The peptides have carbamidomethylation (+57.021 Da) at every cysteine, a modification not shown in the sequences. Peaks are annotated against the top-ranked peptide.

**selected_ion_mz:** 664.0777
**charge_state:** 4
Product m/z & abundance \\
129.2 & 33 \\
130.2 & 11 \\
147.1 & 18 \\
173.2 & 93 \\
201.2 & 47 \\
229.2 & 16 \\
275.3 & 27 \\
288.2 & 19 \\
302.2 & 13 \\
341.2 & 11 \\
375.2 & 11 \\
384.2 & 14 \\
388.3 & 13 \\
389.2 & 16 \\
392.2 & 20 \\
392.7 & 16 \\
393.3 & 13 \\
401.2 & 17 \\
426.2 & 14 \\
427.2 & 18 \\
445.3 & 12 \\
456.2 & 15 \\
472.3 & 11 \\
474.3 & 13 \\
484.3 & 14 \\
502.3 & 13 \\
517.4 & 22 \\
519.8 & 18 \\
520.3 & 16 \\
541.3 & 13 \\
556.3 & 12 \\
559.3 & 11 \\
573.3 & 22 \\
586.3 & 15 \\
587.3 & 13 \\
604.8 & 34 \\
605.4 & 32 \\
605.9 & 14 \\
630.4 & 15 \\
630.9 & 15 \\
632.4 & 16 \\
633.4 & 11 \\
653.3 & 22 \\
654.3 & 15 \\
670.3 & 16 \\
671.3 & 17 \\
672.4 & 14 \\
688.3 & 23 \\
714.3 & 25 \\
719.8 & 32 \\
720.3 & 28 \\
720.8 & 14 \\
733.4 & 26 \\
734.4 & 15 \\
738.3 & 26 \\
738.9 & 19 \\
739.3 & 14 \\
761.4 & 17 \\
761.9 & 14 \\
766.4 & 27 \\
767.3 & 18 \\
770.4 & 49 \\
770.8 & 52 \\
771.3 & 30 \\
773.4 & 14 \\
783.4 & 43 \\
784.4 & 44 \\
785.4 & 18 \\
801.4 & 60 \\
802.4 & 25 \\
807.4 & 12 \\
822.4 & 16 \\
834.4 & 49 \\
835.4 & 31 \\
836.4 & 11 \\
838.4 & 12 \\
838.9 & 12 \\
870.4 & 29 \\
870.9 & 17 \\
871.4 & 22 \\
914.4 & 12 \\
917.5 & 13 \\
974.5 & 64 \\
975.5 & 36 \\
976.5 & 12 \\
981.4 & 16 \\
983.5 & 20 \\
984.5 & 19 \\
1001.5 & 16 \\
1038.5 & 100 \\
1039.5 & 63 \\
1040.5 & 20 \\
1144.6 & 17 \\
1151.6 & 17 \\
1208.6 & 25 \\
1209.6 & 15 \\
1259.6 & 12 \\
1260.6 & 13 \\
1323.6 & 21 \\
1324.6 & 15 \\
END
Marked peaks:
147.1 → y1
201.2 → a2
229.2 → b2
275.3 → y2
388.3 → y3
401.2 → b7++
472.3 → b4
517.4 → y4
519.8 → y9++
586.3 → b5
604.8 → y11++
632.4 → y5
714.3 → b6
719.8 → y13++
733.4 → y6
734.4 → y6 isotope
770.8 → y14++
773.4 → a7
783.4 → b7-H2O
784.4 → b7-NH3
785.4 → b7-NH3 isotope
801.4 → b7
802.4 → b7 isotope
834.4 → y7
835.4 → y7 isotope
870.4 → y16++
914.4 → b8
981.4 → y8
983.5 → b9-H2O
1001.5 → b9
1038.5 → y9
1039.5 → y9 isotope
1151.6 → y10
1208.6 → y11
1209.6 → y11 isotope
1323.6 → y12
1324.6 → y12 isotope
Interpretation: IDKDNQSISITDN(+0.98)GIGM(+15.99)TTDEIKK (0.95)
Calculated mass: 2652.2800 Da
Share of listed intensity explained: 46%
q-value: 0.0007
Protein: ATP-binding region, ATPase-like (Tery_4127, Q10X89)
Organism: Trichodesmium erythraeum
Measured neutral mass: 2652.282 Da

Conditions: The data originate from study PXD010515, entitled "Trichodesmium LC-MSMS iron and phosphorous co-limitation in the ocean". The sample was obtained from Trichodesmium erythraeum IMS101. Experimental condition: strain: IMS101. Digested with trypsin. Recorded on Orbitrap Fusion. Fragment masses are of low resolution, good to about 0.5 m/z.